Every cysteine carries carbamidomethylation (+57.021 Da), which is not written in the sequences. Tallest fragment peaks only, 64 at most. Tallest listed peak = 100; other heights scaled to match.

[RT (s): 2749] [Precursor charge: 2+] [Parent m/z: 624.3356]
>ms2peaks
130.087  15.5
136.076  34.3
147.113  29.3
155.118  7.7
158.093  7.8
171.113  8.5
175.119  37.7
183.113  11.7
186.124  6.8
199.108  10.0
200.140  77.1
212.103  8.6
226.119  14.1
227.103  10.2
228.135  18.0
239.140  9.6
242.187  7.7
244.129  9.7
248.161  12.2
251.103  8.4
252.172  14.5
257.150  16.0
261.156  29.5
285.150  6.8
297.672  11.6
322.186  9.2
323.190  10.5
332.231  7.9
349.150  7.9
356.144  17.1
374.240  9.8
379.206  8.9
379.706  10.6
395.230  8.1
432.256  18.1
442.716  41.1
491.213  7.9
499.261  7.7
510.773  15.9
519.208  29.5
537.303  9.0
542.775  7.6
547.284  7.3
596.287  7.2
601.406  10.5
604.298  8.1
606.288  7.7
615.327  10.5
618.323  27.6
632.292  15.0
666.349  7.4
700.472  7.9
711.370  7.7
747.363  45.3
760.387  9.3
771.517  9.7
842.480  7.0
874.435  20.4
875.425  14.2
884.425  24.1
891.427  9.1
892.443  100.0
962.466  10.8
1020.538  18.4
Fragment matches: y1-NH3 at 130.087, immonium Y at 136.076, y1 at 147.113, internal-PE-CO at 199.108, a2 at 200.140, internal-PE at 227.103, b2 at 228.135, internal-LK at 242.187, y2-NH3 at 244.129, y2 at 261.156, internal-PEE at 356.144, y3 at 374.240, y8^2 at 510.773, internal-PEEY at 519.208, y4 at 537.303, b9-NH3^2 at 542.775, precursor-H2O^2 at 615.327, internal-PEEYI at 632.292, y5 at 666.349, b6 at 711.370, b7 at 874.435, y7 at 892.443, y8 at 1020.538
Assignment: NLKPEEYINK
Estimated confidence: 99%
Modified residues: none; Formula: C56H90N14O18; Precursor mass error: +0.7 ppm; Intensity explained: 49%; Bonds covered: 7 of 9; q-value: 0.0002; Source protein: phytanoyl-CoA dioxygenase (692832, Q2F666); Residues: 79-88; Order taken from the database: N1-L2, P4-E5

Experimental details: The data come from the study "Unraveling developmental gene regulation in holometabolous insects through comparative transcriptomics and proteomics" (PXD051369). Derived from Bombyx mori. Recorded for this sample: material: whole animal; time: pupa, day 3 post-pupation; stage: pupa. Proteins were subjected to digestion with trypsin. Acquisition details: instrument Orbitrap Exploris 480, fragmentation HCD.